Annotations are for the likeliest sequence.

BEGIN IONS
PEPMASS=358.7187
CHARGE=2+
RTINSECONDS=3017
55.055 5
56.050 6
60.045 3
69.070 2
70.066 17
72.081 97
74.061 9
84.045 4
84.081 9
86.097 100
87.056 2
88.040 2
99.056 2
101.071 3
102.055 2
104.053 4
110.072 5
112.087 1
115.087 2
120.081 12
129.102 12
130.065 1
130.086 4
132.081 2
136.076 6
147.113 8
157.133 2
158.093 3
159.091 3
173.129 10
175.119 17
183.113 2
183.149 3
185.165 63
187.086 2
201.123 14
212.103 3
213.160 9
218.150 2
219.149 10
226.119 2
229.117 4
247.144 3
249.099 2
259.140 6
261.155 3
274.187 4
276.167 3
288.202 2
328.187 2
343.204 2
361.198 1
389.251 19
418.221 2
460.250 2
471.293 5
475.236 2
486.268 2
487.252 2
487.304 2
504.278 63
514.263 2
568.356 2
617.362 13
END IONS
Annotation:
147.113 y1+
504.278 y5+
617.362 y6+
213.160 b2+
129.102 y1-H2O+
130.086 y1-NH3+
486.268 y5-H2O+
487.252 y5-NH3+
185.165 a2+
72.081 imm V
84.081 imm K-NH3
86.097 imm L/I
88.040 imm D
Assignment: VLGKDGK
P(correct): 55%
Precursor neutral mass: 715.423 Da

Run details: Organisms in this study: Homo sapiens and Mus musculus. The enzyme used for digestion was trypsin. Run on Q Exactive.